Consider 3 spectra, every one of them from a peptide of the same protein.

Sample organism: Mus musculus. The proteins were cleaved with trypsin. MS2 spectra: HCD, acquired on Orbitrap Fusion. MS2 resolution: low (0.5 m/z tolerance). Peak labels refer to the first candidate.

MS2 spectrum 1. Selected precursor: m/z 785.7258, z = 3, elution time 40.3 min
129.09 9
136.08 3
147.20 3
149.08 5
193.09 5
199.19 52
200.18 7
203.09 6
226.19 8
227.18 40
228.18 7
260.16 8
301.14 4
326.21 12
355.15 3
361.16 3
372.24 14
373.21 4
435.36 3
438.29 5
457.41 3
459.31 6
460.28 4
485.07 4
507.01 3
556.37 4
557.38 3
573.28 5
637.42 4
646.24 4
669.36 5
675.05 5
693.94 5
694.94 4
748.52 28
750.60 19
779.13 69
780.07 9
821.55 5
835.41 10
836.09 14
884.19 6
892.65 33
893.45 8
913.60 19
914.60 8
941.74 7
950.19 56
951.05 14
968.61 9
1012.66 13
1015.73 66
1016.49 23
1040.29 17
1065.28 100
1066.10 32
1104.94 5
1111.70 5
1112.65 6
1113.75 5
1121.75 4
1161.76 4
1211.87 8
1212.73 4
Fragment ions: y1-H2O (129.09) | y1 (147.20) | a2 (199.19) | b2 (227.18) | b3 (326.21) | y3-NH3 (355.15) | y3 (372.24) | b4 (457.41) | y4 (459.31) | y10^2 (573.28) | y11^2 (637.42) | b6-NH3 (669.36) | b13^2 (748.52) | y13^2 (750.60) | y14^2 (779.13) | y15^2 (835.41) | y16^2 (892.65) | y17^2 (950.19) | y18^2 (1015.73) | y19^2 (1065.28) | b20^2 (1104.94) | y20^2 (1121.75)
Ranked matches: {"LIVMDNLGPEQERDTGQSPQK": "99%"}

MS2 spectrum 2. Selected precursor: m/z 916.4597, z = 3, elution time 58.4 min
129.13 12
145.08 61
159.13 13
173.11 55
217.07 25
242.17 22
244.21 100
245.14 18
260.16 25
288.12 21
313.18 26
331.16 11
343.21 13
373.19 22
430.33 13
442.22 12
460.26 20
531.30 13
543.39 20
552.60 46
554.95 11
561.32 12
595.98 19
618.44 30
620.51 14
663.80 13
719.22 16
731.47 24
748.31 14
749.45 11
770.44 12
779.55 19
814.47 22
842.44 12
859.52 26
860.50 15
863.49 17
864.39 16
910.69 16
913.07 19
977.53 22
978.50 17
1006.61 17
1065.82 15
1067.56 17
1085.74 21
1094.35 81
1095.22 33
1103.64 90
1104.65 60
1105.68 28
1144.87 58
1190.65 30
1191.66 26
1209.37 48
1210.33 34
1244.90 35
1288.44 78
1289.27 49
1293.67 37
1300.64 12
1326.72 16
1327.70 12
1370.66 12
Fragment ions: y1-H2O (129.13) | a2 (145.08) | b2 (173.11) | b3-H2O (242.17) | y2 (244.21) | b3 (260.16) | b4-H2O (313.18) | b4 (331.16) | y3 (343.21) | y4 (430.33) | b5-H2O (442.22) | b5 (460.26) | y5 (531.30) | y10^2 (552.60) | b6 (561.32) | y11^2 (595.98) | y6 (618.44) | b12^2 (620.51) | b13^2 (663.80) | y7 (731.47) | b15-H2O^2 (770.44) | b15^2 (779.55) | b8 (814.47) | y8-NH3 (842.44) | y8 (859.52) | y8 13C (860.50) | y9 (1006.61) | b20^2 (1065.82) | y20^2 (1094.35) | y10 (1103.64) | y10 13C (1104.65) | y21^2 (1144.87) | y11 (1190.65) | y11 13C (1191.66) | y22^2 (1209.37) | y23^2 (1244.90) | y24^2 (1288.44) | y12 (1293.67) | b13 (1326.72) | b13 13C (1327.70)
Ranked matches: {"TASAETPRPSQLSQCSPFQLSTSVPK": "99%"}

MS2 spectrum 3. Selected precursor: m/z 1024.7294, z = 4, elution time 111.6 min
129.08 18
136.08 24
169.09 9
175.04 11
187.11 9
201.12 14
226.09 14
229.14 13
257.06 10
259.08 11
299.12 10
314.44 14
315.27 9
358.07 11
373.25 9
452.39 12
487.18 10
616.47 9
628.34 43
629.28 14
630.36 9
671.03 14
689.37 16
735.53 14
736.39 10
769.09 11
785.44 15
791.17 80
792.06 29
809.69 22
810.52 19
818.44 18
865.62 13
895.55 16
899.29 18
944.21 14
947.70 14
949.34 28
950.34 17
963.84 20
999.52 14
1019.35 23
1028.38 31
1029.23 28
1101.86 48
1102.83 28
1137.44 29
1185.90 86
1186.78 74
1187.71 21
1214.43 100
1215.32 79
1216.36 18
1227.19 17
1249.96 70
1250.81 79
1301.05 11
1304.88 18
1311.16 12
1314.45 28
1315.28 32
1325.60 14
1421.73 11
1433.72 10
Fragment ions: Imm-Y (136.08) | a3 (229.14) | b3 (257.06) | y4 (452.39) | b7 (689.37) | y14^2 (769.09) | y21^3 (791.17) | b8 (818.44) | y8 (895.55) | y16^2 (899.29) | b9 (949.34) | b9 13C (950.34) | y18^2 (1028.38) | y19^2 (1101.86) | y20^2 (1137.44) | y21^2 (1185.90) | y22^2 (1214.43) | y23^2 (1249.96) | y24^2 (1314.45) | y13 (1421.73)
Ranked matches: {"AGQSSEEEMYNNEEAGPAFEEFLDLLGDKVCLKGFTK": "99%"}

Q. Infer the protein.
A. Signal-induced proliferation-associated 1-like protein 3 (Sipa1l3, G3X9J0).